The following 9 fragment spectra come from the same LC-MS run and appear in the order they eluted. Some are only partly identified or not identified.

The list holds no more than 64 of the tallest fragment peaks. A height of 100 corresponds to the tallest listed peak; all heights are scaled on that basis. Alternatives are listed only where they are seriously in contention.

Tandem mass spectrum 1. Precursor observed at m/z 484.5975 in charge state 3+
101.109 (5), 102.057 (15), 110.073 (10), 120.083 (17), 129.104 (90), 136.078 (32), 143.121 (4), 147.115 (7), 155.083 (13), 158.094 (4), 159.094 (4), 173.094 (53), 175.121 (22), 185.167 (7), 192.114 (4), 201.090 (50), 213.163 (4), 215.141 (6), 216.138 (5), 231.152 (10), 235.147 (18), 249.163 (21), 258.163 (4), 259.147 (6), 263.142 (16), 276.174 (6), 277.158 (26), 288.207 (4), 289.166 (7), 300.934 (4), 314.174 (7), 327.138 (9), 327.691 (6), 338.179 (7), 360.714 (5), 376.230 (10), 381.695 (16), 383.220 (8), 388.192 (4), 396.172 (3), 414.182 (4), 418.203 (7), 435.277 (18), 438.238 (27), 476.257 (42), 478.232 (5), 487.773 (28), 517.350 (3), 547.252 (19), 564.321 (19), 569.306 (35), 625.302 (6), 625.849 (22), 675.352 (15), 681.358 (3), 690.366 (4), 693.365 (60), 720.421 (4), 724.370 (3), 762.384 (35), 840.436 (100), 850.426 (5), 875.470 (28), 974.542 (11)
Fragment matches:
| m/z | ion |
|---|---|
| 175.121 | y1 +R |
| 289.166 | y3 +GG |
| 547.252 | y5 +EE |
| 675.352 | y6 +K |
| 338.179 | y6++ |
| 762.384 | y7 +S |
| 381.695 | y7++ |
| 875.470 | y8 +L |
| 438.238 | y8++ |
| 974.542 | y9 +V |
| 487.773 | y9++ |
| 569.306 | y10++ +Y |
| 625.849 | y11++ +I |
| 690.366 | y12++ +E |
| 201.090 | b2 +AE |
| 314.174 | b3 +I |
| 158.094 | y1-NH3 |
| 173.094 | a2 |
| 185.167 | int VL-CO |
| 213.163 | int VL |
| 216.138 | int SK |
| 235.147 | int YV-CO |
| 249.163 | int IY-CO |
| 263.142 | int YV |
| 277.158 | int IY |
| 376.230 | int IYV |
| 101.109 | Imm-K |
| 102.057 | Imm-E |
| 136.078 | Imm-Y |
Hits:
1. AEIYVLSKEEGGR isolated at M+1 (secure, 99%)
Formula: C63H103N17O22

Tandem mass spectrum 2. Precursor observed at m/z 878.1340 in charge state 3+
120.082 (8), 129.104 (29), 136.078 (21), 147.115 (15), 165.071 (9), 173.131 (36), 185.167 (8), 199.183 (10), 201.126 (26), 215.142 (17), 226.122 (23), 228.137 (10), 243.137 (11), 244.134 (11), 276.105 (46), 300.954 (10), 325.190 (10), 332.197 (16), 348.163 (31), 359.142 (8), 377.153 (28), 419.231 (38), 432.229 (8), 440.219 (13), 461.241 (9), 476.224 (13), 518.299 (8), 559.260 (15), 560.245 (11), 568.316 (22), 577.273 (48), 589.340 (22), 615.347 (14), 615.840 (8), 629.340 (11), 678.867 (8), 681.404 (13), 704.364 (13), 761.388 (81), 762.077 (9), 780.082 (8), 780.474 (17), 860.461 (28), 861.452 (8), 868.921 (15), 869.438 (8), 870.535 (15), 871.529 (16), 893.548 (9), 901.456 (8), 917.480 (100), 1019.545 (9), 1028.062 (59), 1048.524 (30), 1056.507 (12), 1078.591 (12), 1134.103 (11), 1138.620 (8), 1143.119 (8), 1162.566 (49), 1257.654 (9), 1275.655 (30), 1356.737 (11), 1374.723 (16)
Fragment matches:
| m/z | ion |
|---|---|
| 147.115 | y1 +K |
| 332.197 | y3 +NA |
| 419.231 | y4 +S |
| 518.299 | y5 +V |
| 589.340 | y6 +A |
| 704.364 | y7 +D |
| 761.388 | y8 +G |
| 860.461 | y9 +V |
| 917.480 | y10 +G |
| 1048.524 | y11 +M |
| 1162.566 | y12 +N |
| 1275.655 | y13 +I |
| 1374.723 | y14 +V |
| 1028.062 | y20++ |
| 1078.591 | y21++ +T |
| 762.077 | y22+++ +Q |
| 201.126 | b2 +SI |
| 348.163 | b3 +M[Oxidation] |
| 476.224 | b4 +Q |
| 577.273 | b5 +T |
| 901.456 | b8 +PQV |
| 629.340 | b11++ +DKI |
| 1356.737 | b12 +V |
| 678.867 | b12++ |
| 129.104 | y1-H2O |
| 1019.545 | y20-NH3++ |
| 1134.103 | y22-NH3++ |
| 559.260 | b5-H2O |
| 560.245 | b5-NH3 |
| 173.131 | a2 |
| 226.122 | int PQ |
| 228.137 | int QV |
| 244.134 | int DK |
| 276.105 | int M[Oxidation]Q |
| 325.190 | int PQV |
| 359.142 | int M[Oxidation]QT-H2O |
| 377.153 | int M[Oxidation]QT |
| 440.219 | int PQVD |
| 568.316 | int PQVDK |
| 681.404 | int PQVDKI |
Hits:
1. SIM[Oxidation]QTPQVDKIVINMGVGDAVSNAK isolated at M+1 (secure, 99%)
Formula: C111H191N31O38S2
Protein: Large ribosomal subunit protein uL5 (rplE, A0AAW9KBD3)

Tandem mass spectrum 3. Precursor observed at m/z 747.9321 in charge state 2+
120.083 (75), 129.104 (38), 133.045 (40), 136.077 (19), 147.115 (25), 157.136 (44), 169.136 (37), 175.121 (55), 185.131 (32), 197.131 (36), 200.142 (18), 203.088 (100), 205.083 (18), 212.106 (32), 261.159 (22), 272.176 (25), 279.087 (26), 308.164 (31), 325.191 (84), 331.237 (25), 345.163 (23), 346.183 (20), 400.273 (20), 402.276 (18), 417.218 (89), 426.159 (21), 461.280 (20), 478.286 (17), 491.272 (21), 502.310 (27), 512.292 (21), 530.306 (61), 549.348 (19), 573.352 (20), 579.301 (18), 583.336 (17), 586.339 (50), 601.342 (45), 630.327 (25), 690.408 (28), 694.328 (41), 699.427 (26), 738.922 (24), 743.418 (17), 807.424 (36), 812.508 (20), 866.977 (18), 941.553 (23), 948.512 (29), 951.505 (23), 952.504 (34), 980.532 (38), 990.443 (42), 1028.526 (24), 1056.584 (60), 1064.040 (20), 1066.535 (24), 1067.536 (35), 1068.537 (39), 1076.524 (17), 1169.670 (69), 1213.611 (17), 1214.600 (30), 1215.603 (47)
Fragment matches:
| m/z | ion |
|---|---|
| 175.121 | y1 +R |
| 272.176 | y2 +P |
| 400.273 | y3 +K |
| 586.339 | y5 +GE |
| 699.427 | y6 +I |
| 812.508 | y7 +L |
| 941.553 | y8 +E |
| 1056.584 | y9 +D |
| 1169.670 | y10 +L |
| 690.408 | y12++ +PI |
| 212.106 | b2 +NP |
| 325.191 | b3 +I |
| 512.292 | y4-NH3 |
| 308.164 | b3-NH3 |
| 948.512 | b9-NH3 |
| 738.922 | prec-NH3++ |
Hits:
1. NPILDELIGEKPR isolated at M+1 (secure, 99%)
Formula: C66H112N18O21
Protein: Ribosome biogenesis GTPase A (ylqF, A0AAW9JY83)

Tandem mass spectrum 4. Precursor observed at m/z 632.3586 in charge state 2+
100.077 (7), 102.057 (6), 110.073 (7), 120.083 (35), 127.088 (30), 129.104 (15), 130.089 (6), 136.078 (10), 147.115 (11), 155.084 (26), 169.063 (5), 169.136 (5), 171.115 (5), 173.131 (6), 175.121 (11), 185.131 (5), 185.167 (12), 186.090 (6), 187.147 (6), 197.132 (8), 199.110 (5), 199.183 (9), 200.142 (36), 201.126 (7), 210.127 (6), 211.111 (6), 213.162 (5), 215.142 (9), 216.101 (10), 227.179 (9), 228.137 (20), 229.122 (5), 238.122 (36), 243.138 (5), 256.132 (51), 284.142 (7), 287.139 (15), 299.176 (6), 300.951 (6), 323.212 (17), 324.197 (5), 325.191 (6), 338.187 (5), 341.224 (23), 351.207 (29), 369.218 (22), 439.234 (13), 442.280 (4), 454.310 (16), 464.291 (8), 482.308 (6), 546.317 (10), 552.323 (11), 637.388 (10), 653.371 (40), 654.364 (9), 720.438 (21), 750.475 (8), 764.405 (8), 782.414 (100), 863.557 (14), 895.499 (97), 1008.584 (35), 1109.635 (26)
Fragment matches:
| m/z | ion |
|---|---|
| 175.121 | y1 +R |
| 338.187 | y2 +Y |
| 439.234 | y3 +T |
| 552.323 | y4 +L |
| 653.371 | y5 +T |
| 782.414 | y6 +E |
| 895.499 | y7 +I |
| 1008.584 | y8 +L |
| 1109.635 | y9 +T |
| 155.084 | b2 +GP |
| 256.132 | b3 +T |
| 369.218 | b4 +L |
| 482.308 | b5 +I |
| 764.405 | y6-H2O |
| 546.317 | y9-H2O++ |
| 238.122 | b3-H2O |
| 351.207 | b4-H2O |
| 464.291 | b5-H2O |
| 127.088 | a2 |
| 228.137 | a3 |
| 341.224 | a4 |
| 454.310 | a5 |
| 171.115 | int PT-CO |
| 187.147 | int TL-CO |
| 197.132 | int TL-H2O |
| 199.110 | int PT |
| 199.183 | int LI-CO |
| 215.142 | int TL |
| 227.179 | int LI |
| 243.138 | int IE |
| 102.057 | Imm-E |
| 136.078 | Imm-Y |
Hits:
1. GPTLIETLTYR (secure, 99%)
Formula: C57H94N14O18
Termini: one end was not made by the enzyme

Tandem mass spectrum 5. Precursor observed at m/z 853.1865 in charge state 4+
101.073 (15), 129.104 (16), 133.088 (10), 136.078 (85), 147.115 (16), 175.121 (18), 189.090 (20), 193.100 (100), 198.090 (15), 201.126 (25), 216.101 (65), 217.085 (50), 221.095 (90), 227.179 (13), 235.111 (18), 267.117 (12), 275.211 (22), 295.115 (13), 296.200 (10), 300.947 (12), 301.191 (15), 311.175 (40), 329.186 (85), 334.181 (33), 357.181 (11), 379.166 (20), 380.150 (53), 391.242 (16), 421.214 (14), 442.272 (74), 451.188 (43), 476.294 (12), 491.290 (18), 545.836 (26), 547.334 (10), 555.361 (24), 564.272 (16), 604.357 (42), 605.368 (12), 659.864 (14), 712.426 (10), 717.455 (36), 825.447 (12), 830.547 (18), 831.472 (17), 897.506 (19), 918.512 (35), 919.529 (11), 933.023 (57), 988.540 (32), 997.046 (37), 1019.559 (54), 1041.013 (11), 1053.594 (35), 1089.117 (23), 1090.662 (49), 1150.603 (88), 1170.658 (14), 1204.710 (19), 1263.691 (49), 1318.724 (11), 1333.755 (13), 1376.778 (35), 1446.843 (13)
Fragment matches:
| m/z | ion |
|---|---|
| 147.115 | y1 +K |
| 275.211 | y2 +K |
| 491.290 | y4 +TD |
| 717.455 | y6 +LI |
| 830.547 | y7 +I |
| 1090.662 | y9 +PY |
| 545.836 | y9++ |
| 1204.710 | y10 +N |
| 1333.755 | y11 +E |
| 1446.843 | y12 +L |
| 221.095 | b2 +GY |
| 334.181 | b3 +L |
| 421.214 | b4 +S |
| 129.104 | y1-H2O |
| 193.100 | a2 |
| 311.175 | int LSQ-H2O |
| 329.186 | int LSQ |
| 357.181 | int LEN |
| 379.166 | int SQY |
| 101.073 | Imm-Q |
| 136.078 | Imm-Y |
Hits:
1. GYLSQYM[Oxidation]VTDNDKMEAVLENPYILITDKK isolated at M+2 (uncertain, 50%)
2. GYLSQYMVTDNDKM[Oxidation]EAVLENPYILITDKK isolated at M+2 (outside chance, 30%)
The peaks do not settle the modification site.

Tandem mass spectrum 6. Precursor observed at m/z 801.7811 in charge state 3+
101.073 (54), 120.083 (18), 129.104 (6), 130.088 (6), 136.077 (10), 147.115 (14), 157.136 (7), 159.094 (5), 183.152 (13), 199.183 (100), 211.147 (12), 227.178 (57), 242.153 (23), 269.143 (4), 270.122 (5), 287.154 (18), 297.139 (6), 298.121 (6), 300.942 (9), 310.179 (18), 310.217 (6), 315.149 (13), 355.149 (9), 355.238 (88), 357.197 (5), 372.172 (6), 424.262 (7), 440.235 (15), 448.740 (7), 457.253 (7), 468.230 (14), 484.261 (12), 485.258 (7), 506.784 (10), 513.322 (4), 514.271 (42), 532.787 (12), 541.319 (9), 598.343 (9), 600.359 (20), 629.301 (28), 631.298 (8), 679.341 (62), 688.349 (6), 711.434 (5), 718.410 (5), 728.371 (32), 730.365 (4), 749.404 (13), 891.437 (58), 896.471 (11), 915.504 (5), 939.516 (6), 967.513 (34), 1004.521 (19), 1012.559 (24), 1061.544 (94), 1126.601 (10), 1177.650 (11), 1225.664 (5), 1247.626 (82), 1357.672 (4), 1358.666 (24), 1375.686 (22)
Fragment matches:
| m/z | ion |
|---|---|
| 147.115 | y1 +K |
| 600.359 | y5 |
| 915.504 | y8 +SEV |
| 1012.559 | y9 +P |
| 506.784 | y9++ |
| 1126.601 | y10 +N |
| 1225.664 | y11 +V |
| 718.410 | y13++ +PI |
| 749.404 | b7 |
| 896.471 | b8 +F |
| 448.740 | b8++ |
| 967.513 | b9 +A |
| 484.261 | b9++ |
| 532.787 | b10++ +P |
| 1177.650 | b11 +I |
| 129.104 | y1-H2O |
| 130.088 | y1-NH3 |
| 287.154 | b2-NH3 |
| 939.516 | a9 |
| 120.083 | Imm-F |
| 159.094 | Imm-W |
Hits:
1. RFSSISAFAPIVNPSEVPWGIK isolated at M+1 (probable, 90%)
Formula: C113H172N28O30
Protein: S-formylglutathione hydrolase (fghA, A0AAW9K2T2)

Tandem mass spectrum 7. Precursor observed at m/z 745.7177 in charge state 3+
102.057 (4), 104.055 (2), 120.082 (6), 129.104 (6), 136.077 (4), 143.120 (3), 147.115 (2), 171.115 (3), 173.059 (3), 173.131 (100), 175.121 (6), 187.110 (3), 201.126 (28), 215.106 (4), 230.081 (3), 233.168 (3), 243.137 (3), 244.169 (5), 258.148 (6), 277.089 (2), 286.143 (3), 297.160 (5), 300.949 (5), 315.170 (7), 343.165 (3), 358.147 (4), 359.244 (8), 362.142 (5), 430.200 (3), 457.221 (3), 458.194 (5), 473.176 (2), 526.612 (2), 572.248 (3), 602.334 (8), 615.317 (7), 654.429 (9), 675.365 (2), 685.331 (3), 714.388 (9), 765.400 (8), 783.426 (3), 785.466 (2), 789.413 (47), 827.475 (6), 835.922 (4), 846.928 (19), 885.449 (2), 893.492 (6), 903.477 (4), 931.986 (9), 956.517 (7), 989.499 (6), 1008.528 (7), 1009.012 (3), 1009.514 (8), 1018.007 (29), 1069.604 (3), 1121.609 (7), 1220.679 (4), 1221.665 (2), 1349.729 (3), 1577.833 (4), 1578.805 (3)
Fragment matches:
| m/z | ion |
|---|---|
| 175.121 | y1 +R |
| 359.244 | y3 +AL |
| 602.334 | y6 +GAD |
| 765.400 | y7 +Y |
| 893.492 | y8 +K |
| 1008.528 | y9 +D |
| 1121.609 | y10 +I |
| 1220.679 | y11 +V |
| 1349.729 | y12 +E |
| 675.365 | y12++ |
| 1577.833 | y14 +PM |
| 789.413 | y14++ |
| 846.928 | y15++ +D |
| 903.477 | y16++ +I |
| 931.986 | y17++ +G |
| 989.499 | y18++ +N[Deamidated] |
| 1018.007 | y19++ +G |
| 201.126 | b2 +SL |
| 258.148 | b3 +G |
| 430.200 | b5 +N[Deamidated]G |
| 173.131 | a2 |
| 143.120 | int LG-CO |
| 171.115 | int LG |
| 173.059 | int GN[Deamidated] |
| 230.081 | int GN[Deamidated]G |
| 286.143 | int LGN[Deamidated] |
| 343.165 | int LGN[Deamidated]G |
| 358.147 | int PME |
| 457.221 | int IDPM |
| 473.176 | int DPME |
| 685.331 | int PMEVID |
| 102.057 | Imm-E |
| 104.055 | Imm-M |
| 136.077 | Imm-Y |
Hits:
1. SLGN[Deamidated]GIDPMEVIDKYGADALR (secure, 99%)
Formula: C96H155N25O34S

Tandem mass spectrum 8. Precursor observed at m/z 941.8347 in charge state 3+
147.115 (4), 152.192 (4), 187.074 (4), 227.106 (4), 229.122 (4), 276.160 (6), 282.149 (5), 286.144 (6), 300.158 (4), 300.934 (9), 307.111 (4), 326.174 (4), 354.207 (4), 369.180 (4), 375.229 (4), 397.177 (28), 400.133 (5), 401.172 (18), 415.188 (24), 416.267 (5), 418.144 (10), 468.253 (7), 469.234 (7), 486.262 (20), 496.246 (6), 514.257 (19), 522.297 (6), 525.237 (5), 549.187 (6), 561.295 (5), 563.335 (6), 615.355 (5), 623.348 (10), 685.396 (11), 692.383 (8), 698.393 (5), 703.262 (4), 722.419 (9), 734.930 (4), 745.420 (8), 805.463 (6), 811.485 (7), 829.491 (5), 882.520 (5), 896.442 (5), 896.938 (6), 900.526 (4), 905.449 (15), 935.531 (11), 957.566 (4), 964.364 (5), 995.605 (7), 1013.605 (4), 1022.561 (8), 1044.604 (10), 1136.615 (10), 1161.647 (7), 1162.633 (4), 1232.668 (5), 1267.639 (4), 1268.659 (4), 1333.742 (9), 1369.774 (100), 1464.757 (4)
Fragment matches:
| m/z | ion |
|---|---|
| 147.115 | y1 +K |
| 276.160 | y2 +E |
| 375.229 | y3 +V |
| 522.297 | y4 +F |
| 623.348 | y5 +T |
| 722.419 | y6 +V |
| 935.531 | y9 +GGV |
| 1022.561 | y10 +S |
| 1136.615 | y11 +N |
| 1267.639 | y12 +M |
| 905.449 | y18++ |
| 900.526 | b9 |
| 1013.605 | b10 +L |
| 896.442 | y18-H2O++ |
| 896.938 | y18-NH3++ |
| 882.520 | b9-H2O |
| 995.605 | b10-H2O |
| 615.355 | int PFGSIL |
Hits:
1. ALPFGSILTLPATGSEMNSGGVVTFVEK isolated at M+1 (probable, 90%)
Formula: C127H204N30O40S
Protein: Iron-containing alcohol dehydrogenase (RAK27_15485, A0AAW9K951)

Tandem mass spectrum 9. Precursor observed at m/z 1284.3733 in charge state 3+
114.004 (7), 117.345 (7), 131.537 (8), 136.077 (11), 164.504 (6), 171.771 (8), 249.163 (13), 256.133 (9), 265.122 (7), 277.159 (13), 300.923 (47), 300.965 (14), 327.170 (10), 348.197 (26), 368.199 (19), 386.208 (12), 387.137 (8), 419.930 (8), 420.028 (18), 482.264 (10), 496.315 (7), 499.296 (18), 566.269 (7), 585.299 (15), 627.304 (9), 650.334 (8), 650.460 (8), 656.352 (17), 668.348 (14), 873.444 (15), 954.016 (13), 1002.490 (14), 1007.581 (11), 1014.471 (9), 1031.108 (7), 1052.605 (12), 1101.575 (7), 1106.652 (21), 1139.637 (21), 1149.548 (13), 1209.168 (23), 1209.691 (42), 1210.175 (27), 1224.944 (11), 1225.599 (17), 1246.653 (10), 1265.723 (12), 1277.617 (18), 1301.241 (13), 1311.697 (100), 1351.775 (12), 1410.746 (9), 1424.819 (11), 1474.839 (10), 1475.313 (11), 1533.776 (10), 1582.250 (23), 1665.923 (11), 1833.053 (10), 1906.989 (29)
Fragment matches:
| m/z | ion |
|---|---|
| 873.444 | y7 |
| 1002.490 | y8 +E |
| 1311.697 | y11 +PLV |
| 656.352 | y11++ |
| 1833.053 | y16 |
| 1265.723 | y22++ |
| 1301.241 | y23++ +A |
| 1474.839 | y26++ +TFV |
| 277.159 | b2 +YL |
| 348.197 | b3 +A |
| 1149.548 | b10 |
| 249.163 | a2 |
| 585.299 | int PTEEK |
| 136.077 | Imm-Y |
Hits:
1. YLAATSFM[Oxidation]TFVALPTEEKPVILVPLVEPETLEER isolated at M+2 (probable, 90%)
Formula: C178H282N38O54S
Protein: Acyl-CoA thioesterase (RAK27_09930, A0AAW9JWI2)

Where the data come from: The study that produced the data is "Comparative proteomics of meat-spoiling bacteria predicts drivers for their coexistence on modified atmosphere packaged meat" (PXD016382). Sample details: material: bacterial cells; medium: meat simulation medium; time: exponential growth phase. For digestion, trypsin was used. Precursors were fragmented using HCD; instrument: Q Exactive HF-X.